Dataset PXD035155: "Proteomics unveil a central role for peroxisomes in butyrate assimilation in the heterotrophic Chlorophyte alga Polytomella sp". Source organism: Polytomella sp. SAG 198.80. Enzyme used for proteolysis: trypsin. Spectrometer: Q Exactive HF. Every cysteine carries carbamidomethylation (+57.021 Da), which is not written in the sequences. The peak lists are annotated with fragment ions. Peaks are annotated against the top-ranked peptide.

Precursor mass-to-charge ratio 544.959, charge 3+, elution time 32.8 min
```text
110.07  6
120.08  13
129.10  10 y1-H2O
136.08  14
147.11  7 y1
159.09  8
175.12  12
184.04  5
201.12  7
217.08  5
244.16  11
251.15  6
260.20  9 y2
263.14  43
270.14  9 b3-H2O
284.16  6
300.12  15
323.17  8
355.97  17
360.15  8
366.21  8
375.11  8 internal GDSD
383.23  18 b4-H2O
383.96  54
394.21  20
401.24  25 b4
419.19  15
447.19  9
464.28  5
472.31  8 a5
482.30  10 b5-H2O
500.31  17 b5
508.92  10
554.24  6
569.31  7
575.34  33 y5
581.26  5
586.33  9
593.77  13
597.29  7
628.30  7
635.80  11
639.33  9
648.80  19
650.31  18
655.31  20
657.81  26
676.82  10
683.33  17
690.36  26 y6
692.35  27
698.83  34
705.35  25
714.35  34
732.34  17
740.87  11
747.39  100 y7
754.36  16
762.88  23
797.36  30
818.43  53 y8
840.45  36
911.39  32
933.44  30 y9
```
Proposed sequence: VSTLVVTDAGDSDILK 0.99
Modifications: none
Formula: C70H121N17O27
Share of listed intensity explained: 32%
Bonds covered: 9 of 15
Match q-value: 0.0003
From protein: Ribosomal protein eL8/eL30/eS12/Gadd45 domain-containing protein (PPAR00522_LOCUS7773, A0A7S0YE62)
Residues: 91-106
Order taken from the database: V1-L4, V6-T7, S12-I14